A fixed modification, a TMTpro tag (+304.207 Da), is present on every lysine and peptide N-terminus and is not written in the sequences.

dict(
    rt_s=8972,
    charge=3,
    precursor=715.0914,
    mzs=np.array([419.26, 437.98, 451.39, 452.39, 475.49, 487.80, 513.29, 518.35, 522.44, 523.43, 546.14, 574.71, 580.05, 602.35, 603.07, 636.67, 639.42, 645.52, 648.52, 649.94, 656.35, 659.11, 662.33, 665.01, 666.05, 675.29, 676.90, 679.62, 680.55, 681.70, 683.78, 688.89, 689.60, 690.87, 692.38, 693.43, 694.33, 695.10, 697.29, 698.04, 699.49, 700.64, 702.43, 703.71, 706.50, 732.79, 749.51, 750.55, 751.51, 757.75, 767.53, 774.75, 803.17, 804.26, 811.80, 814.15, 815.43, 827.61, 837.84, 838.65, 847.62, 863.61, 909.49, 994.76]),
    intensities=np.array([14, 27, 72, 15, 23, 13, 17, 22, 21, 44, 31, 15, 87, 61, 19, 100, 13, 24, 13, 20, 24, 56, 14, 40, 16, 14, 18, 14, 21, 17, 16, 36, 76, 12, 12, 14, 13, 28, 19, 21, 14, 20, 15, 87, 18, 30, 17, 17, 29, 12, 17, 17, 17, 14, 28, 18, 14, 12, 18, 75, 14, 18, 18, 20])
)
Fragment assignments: y1 at 451.39, y1 iso1 at 452.39, y2 at 522.44, b3 at 645.52, y4 at 680.55, b9 2+ at 688.89, y5 at 767.53, b12 2+ at 811.80, y13 2+ or y6-NH3 at 863.61, y7 at 994.76
Candidate: LLNYLLDNLSGTAK - 95%
Modifications: only the fixed ones; Theoretical neutral mass: 2142.2546 Da; Precursor error: -1.0 ppm; Matched intensity: 16%; Bonds covered: 6 of 13; From protein: CCR4-NOT transcription complex subunit 6 (CNOT6, Q9ULM6); Position in protein: 149-162; Protein's organism: Homo sapiens; Order not shown by the fragments: L1-N3, Y4-D7, N8-L9, G11-T12

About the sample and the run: The sample originates from Homo sapiens. HEK293T cells were subjected to Torin1 treatment or withdrawal of single amino acids, and newly synthesized proteins were labelled with azidohomoalanine, enriched on streptavidin and quantified by TMTpro 16plex. Sample details: strain: HEK293T; material: cultured cells; extract: AHA-labelled newly synthesized proteins, streptavidin enrichment. Proteolytic enzyme: trypsin. Instrument used: Orbitrap Fusion Lumos. Fragmentation used: CID. Expect fragment mass errors of up to 0.5 m/z.